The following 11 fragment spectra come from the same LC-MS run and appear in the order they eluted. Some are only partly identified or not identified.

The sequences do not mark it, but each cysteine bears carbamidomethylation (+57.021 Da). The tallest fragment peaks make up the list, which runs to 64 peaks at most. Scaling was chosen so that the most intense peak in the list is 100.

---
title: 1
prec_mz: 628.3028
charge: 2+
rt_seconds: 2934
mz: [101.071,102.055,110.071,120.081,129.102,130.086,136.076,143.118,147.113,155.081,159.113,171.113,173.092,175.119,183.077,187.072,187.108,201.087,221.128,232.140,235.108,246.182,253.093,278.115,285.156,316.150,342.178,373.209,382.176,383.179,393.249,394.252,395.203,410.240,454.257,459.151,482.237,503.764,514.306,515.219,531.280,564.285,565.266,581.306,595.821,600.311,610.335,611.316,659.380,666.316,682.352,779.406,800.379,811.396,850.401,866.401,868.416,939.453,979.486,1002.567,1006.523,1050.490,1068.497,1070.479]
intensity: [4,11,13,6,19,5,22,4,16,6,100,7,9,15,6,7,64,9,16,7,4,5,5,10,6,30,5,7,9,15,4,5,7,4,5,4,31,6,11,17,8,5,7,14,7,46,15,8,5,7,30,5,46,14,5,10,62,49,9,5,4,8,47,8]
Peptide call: SVEAGETVSYGR with an M+1 precursor [99%]
Explained intensity: 57% | Backbone bonds with an ion: 10 of 11 | Residues whose order the peaks leave open: S1-V2
Annotated peaks: {"y(1) +R": 175.119, "y(2) +G": 232.140, "y(3) +Y": 395.203, "y(4) +S": 482.237, "y(5) +V": 581.306, "y(6) +T": 682.352, "y(7) +E": 811.396, "y(8) +G": 868.416, "y(9) +A": 939.453, "y(10) +E": 1068.497, "b(2) +SV": 187.108, "b(3) +E": 316.150, "y(8)-18": 850.401, "y(10)-18": 1050.490, "a(2)": 159.113, "EA-28 internal": 173.092, "EA-18 internal": 183.077, "GE internal": 187.072, "EA internal": 201.087, "imm E": 102.055, "imm Y": 136.076}

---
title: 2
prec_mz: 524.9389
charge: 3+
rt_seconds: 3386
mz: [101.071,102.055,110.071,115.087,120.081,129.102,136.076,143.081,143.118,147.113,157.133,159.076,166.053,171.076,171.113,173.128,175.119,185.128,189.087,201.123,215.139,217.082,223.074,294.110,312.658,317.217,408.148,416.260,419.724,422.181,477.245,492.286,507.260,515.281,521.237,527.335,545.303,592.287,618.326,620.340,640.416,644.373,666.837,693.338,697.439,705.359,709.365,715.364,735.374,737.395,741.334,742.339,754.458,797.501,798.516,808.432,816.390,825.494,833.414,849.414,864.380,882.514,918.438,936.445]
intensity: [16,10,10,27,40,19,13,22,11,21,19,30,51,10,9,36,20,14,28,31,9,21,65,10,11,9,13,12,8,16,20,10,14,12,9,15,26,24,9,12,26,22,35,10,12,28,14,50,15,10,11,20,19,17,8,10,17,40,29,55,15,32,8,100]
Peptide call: AAPGTRPDLTGLSCR with an M+1 precursor [85%]; alternatively something unlisted [15%]
Explained intensity: 16% | Backbone bonds with an ion: 6 of 14 | Residues whose order the peaks leave open: G4-L9, G11-L12, S13-C14
Annotated peaks: {"y(1) +R": 175.119, "y(3) +SC": 422.181, "y(5) +GL": 592.287, "y(6) +T": 693.338, "y(12)^2": 666.837, "y(13)^2 +P": 715.364, "y(13)^3": 477.245, "b(2) +AA": 143.081, "a(2)": 115.087}

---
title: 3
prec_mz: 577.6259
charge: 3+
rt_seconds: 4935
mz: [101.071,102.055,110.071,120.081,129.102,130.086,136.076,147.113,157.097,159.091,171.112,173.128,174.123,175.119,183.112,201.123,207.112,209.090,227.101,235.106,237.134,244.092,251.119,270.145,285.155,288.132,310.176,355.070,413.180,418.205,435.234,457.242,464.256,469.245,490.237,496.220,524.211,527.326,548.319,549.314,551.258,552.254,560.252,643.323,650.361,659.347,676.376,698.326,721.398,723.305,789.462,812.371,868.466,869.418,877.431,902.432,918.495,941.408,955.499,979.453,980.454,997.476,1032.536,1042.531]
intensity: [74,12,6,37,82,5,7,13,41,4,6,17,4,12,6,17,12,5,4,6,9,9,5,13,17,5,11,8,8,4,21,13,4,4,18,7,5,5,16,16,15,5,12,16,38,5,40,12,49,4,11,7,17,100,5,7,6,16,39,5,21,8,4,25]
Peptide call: HVAENFNEIQLPYR with an M+1 precursor [99%]
Explained intensity: 30% | Backbone bonds with an ion: 9 of 13 | Residues whose order the peaks leave open: H1-V2, A3-N5, P12-Y13
Annotated peaks: {"y(1) +R": 175.119, "y(3) +PY": 435.234, "y(4) +L": 548.319, "y(5) +Q": 676.376, "y(6) +I": 789.462, "y(7) +E": 918.495, "y(8) +N": 1032.536, "b(2) +HV": 237.134, "b(5) +AEN": 551.258, "b(6) +F": 698.326, "b(7) +N": 812.371, "b(8) +E": 941.408, "y(3)-17": 418.205, "y(5)-17": 659.347, "imm Q": 101.071, "imm E": 102.055, "imm H": 110.071, "imm F": 120.081, "imm Y": 136.076}

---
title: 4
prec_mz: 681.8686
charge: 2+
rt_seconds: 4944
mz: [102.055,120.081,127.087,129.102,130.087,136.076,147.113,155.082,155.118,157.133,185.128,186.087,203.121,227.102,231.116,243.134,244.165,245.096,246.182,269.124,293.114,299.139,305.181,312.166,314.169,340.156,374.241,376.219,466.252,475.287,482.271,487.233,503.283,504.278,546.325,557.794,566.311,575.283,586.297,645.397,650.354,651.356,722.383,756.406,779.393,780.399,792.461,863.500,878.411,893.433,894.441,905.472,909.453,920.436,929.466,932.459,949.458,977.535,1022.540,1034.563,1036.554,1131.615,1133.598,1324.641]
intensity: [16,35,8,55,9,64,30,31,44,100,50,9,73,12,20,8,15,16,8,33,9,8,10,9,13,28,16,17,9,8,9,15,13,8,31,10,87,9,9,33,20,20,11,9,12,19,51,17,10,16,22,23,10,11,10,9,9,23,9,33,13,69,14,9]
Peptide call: VMPGNAFVAVAGTK with an M+1 precursor [99%]
Explained intensity: 46% | Backbone bonds with an ion: 11 of 13 | Residues whose order the peaks leave open: V1-M2, G12-T13
Annotated peaks: {"y(1) +K": 147.113, "y(3) +GT": 305.181, "y(4) +A": 376.219, "y(5) +V": 475.287, "y(6) +A": 546.325, "y(7) +V": 645.397, "y(8) +F": 792.461, "y(9) +A": 863.500, "y(10) +N": 977.535, "y(11) +G": 1034.563, "y(12) +P": 1131.615, "y(12)^2": 566.311, "b(2) +VM": 231.116, "y(1)-18": 129.102, "y(1)-17": 130.087, "y(12)-17^2": 557.794, "a(2)": 203.121, "PGN internal": 269.124, "PGNAF internal": 487.233, "PGNAFV internal": 586.297, "imm F": 120.081}

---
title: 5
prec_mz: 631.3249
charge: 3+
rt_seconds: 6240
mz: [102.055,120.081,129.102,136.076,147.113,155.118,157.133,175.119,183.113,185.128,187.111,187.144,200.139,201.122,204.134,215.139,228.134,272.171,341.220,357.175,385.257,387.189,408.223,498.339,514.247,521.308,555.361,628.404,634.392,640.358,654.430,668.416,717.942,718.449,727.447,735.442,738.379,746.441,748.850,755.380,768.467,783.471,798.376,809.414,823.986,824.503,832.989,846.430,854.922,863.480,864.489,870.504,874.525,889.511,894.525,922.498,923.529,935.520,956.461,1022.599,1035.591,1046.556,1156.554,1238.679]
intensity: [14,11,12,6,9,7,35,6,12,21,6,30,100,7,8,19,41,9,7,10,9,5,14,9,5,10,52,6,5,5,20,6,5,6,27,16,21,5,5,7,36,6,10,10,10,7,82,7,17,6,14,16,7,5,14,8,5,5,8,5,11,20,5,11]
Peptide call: SRWPLDSNAETLIGFGK with an M+1 precursor [90%]
Explained intensity: 17% | Backbone bonds with an ion: 10 of 16 | Residues whose order the peaks leave open: S1-L5, S7-N8, G14-F15
Annotated peaks: {"y(1) +K": 147.113, "y(2) +G": 204.134, "y(4) +GF": 408.223, "y(5) +I": 521.308, "y(6) +L": 634.392, "y(7) +T": 735.442, "y(8) +E": 864.489, "y(9) +A": 935.520, "b(5)": 640.358, "b(6) +D": 755.380, "b(8) +SN": 956.461, "b(9)^2 +A": 514.247, "b(10) +E": 1156.554, "y(1)-18": 129.102, "y(2)-17": 187.111, "imm E": 102.055, "imm F": 120.081}

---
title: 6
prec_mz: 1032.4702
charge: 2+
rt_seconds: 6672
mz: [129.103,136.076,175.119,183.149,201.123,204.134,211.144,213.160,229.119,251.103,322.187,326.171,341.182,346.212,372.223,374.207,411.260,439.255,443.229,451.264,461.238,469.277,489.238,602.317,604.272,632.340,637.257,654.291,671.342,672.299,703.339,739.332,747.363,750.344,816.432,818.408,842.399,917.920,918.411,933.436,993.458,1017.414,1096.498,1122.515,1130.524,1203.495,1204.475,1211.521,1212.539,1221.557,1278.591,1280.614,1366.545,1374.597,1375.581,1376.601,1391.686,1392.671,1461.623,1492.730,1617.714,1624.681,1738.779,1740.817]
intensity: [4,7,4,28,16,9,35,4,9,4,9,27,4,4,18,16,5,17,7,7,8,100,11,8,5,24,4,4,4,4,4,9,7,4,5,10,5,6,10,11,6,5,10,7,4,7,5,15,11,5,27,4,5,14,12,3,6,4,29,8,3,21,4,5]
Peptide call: DLPLYSYDYDADYPPAGK with an M+1 precursor [99%]
Explained intensity: 67% | Backbone bonds with an ion: 14 of 17 | Residues whose order the peaks leave open: D1-L2, P15-A16, G17-K18
Annotated peaks: {"y(2) +GK": 204.134, "y(4) +PA": 372.223, "y(5) +P": 469.277, "y(6) +Y": 632.340, "y(7) +D": 747.363, "y(8) +A": 818.408, "y(9) +D": 933.436, "y(10) +Y": 1096.498, "y(11) +D": 1211.521, "y(12) +Y": 1374.597, "y(13) +S": 1461.623, "y(14) +Y": 1624.681, "y(16)^2 +PL": 917.920, "b(2) +DL": 229.119, "b(3) +P": 326.171, "b(4) +L": 439.255, "b(5) +Y": 602.317, "y(1)-18": 129.103, "b(6)-18": 671.342, "a(2)": 201.123, "a(4)": 411.260, "LP-28 internal": 183.149, "LP internal": 211.144, "YS internal": 251.103, "PLY internal": 374.207, "PLYS internal": 461.238, "PLYSYD internal": 739.332, "imm Y": 136.076}

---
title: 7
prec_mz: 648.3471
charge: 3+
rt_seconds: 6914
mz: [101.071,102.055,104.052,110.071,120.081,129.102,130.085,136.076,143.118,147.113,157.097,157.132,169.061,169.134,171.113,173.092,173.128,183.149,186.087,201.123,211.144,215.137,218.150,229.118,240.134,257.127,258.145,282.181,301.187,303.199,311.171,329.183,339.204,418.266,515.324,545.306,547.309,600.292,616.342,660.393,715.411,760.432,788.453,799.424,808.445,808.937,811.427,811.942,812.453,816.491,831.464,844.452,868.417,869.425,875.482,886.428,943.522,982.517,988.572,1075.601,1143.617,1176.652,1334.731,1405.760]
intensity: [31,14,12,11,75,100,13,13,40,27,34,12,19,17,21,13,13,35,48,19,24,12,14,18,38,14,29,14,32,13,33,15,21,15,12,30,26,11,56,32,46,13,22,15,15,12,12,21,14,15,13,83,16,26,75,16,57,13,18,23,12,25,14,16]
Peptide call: GQAETLAQSLVEVANGAGVK with an M+1 precursor [99%]
Explained intensity: 41% | Backbone bonds with an ion: 10 of 19 | Residues whose order the peaks leave open: G1-Q2, E4-S9, N15-A17, G18-V19
Annotated peaks: {"y(1) +K": 147.113, "y(3) +GV": 303.199, "y(6) +NGA": 545.306, "y(7) +A": 616.342, "y(8) +V": 715.411, "y(9) +E": 844.452, "y(10) +V": 943.522, "b(2) +GQ": 186.087, "b(3) +A": 257.127, "b(9)": 886.428, "y(1)-18": 129.102, "y(1)-17": 130.085, "b(2)-17": 169.061, "b(9)-18": 868.417, "QSL-18 internal": 311.171, "QSL internal": 329.183, "imm Q": 101.071, "imm E": 102.055, "b(9)-18 iso1": 869.425}

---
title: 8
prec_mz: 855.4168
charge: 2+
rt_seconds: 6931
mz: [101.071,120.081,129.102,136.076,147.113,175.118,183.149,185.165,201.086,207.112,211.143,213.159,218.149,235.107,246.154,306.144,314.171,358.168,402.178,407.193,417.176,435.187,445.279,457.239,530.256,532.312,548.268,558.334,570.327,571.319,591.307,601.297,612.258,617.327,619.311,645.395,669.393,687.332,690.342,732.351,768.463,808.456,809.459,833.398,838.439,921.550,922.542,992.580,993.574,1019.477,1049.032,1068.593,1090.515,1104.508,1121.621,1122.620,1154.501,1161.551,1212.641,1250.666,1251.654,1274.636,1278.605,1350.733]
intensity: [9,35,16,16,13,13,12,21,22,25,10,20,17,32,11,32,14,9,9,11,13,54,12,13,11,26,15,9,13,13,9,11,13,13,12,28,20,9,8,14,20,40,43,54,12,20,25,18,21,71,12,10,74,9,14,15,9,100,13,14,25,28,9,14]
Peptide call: SFAEIAAWTDEEIAR with an M+1 precursor [99%]
Explained intensity: 51% | Backbone bonds with an ion: 11 of 14 | Residues whose order the peaks leave open: S1-F2, E11-I13
Annotated peaks: {"y(1) +R": 175.118, "y(2) +A": 246.154, "y(5) +EEI": 617.327, "y(6) +D": 732.351, "y(7) +T": 833.398, "y(8) +W": 1019.477, "y(9) +A": 1090.515, "y(10) +A": 1161.551, "y(11) +I": 1274.636, "b(2) +SF": 235.107, "b(3) +A": 306.144, "b(4) +E": 435.187, "b(5) +I": 548.268, "b(6) +A": 619.311, "b(7) +A": 690.342, "b(4)-18": 417.176, "b(5)-18": 530.256, "b(6)-18": 601.297, "a(2)": 207.112, "a(4)": 407.193, "AE internal": 201.086, "AEI internal": 314.171, "imm F": 120.081}

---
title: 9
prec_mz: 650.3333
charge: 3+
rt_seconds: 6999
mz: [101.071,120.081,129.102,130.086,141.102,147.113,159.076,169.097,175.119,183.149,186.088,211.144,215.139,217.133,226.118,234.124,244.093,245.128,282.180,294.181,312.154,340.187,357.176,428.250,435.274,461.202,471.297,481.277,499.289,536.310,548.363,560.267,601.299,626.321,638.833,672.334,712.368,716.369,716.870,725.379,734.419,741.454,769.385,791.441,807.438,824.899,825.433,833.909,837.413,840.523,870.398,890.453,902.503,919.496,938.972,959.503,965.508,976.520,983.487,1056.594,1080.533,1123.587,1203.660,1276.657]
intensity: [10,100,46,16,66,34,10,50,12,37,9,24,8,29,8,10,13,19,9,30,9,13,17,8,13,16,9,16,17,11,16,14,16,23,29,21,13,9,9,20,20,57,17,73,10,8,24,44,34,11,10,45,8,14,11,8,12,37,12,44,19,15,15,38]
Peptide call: APLENFPVDKWDEIFK with an M+1 precursor [99%]
Explained intensity: 61% | Backbone bonds with an ion: 12 of 15 | Residues whose order the peaks leave open: E4-N5, W11-D12, E13-I14
Annotated peaks: {"y(1) +K": 147.113, "y(2) +F": 294.181, "y(4) +EI": 536.310, "y(6) +WD": 837.413, "y(7) +K": 965.508, "y(8) +D": 1080.533, "y(10) +PV": 1276.657, "y(10)^2": 638.833, "y(11)^2 +F": 712.368, "y(13)^2 +EN": 833.909, "y(14)^2 +L": 890.453, "y(15)^2 +P": 938.972, "y(15)^3": 626.321, "b(2) +AP": 169.097, "b(3) +L": 282.180, "b(6) +ENF": 672.334, "b(7) +P": 769.385, "b(9) +VD": 983.487, "y(1)-18": 129.102, "y(1)-17": 130.086, "y(13)-18^2": 824.899, "a(2)": 141.102, "PL-28 internal": 183.149, "PL internal": 211.144, "FP-28 internal": 217.133, "EN internal": 244.093, "FP internal": 245.128, "PVD internal": 312.154, "PLE internal": 340.187, "LEN internal": 357.176, "PLENF internal": 601.299, "imm F": 120.081}

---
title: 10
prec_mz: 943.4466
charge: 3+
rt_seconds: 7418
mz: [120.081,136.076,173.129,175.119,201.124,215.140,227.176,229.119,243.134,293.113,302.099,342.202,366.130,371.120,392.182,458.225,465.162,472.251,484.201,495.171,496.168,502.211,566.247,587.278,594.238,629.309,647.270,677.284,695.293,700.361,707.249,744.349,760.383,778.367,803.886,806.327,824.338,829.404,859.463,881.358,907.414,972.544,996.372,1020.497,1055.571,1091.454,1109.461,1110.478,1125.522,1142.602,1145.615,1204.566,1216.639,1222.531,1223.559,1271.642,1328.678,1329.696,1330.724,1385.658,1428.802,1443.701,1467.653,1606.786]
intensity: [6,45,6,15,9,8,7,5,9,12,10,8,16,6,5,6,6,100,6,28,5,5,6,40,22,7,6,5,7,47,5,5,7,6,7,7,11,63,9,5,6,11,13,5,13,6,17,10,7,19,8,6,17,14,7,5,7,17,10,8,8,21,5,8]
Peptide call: SDYEVTEGDILYN[Deamidated]GESILELDPAER [70%]; alternatively SDYEVTEGDILYNGESILELDPAER with an M+1 precursor [20%]
The 1 Da shift has two readings: isotope or deamidation.
Annotated peaks, assuming the first: {"y(1) +R": 175.119, "y(4) +PAE": 472.251, "y(5) +D": 587.278, "y(6) +L": 700.361, "y(7) +E": 829.404, "y(9) +IL": 1055.571, "y(10) +S": 1142.602, "y(11) +E": 1271.642, "y(12) +G": 1328.678, "y(13) +N[Deamidated]": 1443.701, "y(14)^2 +Y": 803.886, "b(3) +SDY": 366.130, "b(4) +E": 495.171, "b(5) +V": 594.238, "b(6) +T": 695.293, "b(7) +E": 824.338, "b(8) +G": 881.358, "b(9) +D": 996.372, "b(10) +I": 1109.461, "b(11) +L": 1222.531, "y(22)-17^2": 1223.559, "b(6)-18": 677.284, "b(7)-18": 806.327, "b(10)-18": 1091.454, "a(5)": 566.247, "VT-28 internal": 173.129, "VT internal": 201.124, "LE-28 internal": 215.140, "IL internal": 227.176, "EV internal": 229.119, "LE internal": 243.134, "YE internal": 293.113, "EGD internal": 302.099, "DIL internal": 342.202, "YEV internal": 392.182, "YN[Deamidated]GE internal": 465.162, "imm Y": 136.076}

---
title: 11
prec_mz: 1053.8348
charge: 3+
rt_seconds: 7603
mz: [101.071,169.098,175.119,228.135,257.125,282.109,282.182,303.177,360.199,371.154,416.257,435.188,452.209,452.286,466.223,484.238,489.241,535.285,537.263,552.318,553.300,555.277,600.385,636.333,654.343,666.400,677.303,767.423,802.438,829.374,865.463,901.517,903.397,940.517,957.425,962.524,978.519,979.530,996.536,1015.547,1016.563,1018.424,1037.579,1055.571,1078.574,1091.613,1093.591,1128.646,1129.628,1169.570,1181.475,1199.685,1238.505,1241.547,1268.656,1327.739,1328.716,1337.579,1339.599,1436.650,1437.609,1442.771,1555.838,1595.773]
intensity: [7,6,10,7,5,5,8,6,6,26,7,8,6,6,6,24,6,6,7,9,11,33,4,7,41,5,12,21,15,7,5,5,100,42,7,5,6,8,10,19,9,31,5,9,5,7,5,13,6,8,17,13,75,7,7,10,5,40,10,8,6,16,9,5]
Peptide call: DSPAIAVIQTLQDN[Deamidated]GAQVVGYDPEGMENAR [80%]; alternatively something unlisted [20%]
Annotated peaks: {"y(1) +R": 175.119, "y(3) +NA": 360.199, "y(4) +E": 489.241, "y(6) +GM": 677.303, "y(8) +PE": 903.397, "y(8)^2": 452.209, "y(9) +D": 1018.424, "y(10) +Y": 1181.475, "y(11) +G": 1238.505, "y(12) +V": 1337.579, "y(13) +V": 1436.650, "b(4)": 371.154, "b(5) +I": 484.238, "b(6) +A": 555.277, "b(7) +V": 654.343, "b(8) +I": 767.423, "b(10) +QT": 996.536, "b(16)": 1595.773, "b(3)-18": 282.109, "b(5)-18": 466.223, "b(6)-18": 537.263, "b(7)-18": 636.333, "b(10)-18": 978.519, "b(11)-18": 1091.613, "PA internal": 169.098, "QV internal": 228.135, "GAQ internal": 257.125, "PAI internal": 282.182, "VGYD internal": 435.188, "PAIAV internal": 452.286, "imm Q": 101.071}

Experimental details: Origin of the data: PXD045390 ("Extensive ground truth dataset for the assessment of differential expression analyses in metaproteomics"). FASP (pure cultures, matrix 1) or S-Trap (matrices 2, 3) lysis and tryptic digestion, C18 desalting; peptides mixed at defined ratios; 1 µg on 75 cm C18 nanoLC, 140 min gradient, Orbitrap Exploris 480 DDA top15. The sample was digested using trypsin. Instrument: Orbitrap Exploris 480 (fragmentation by HCD).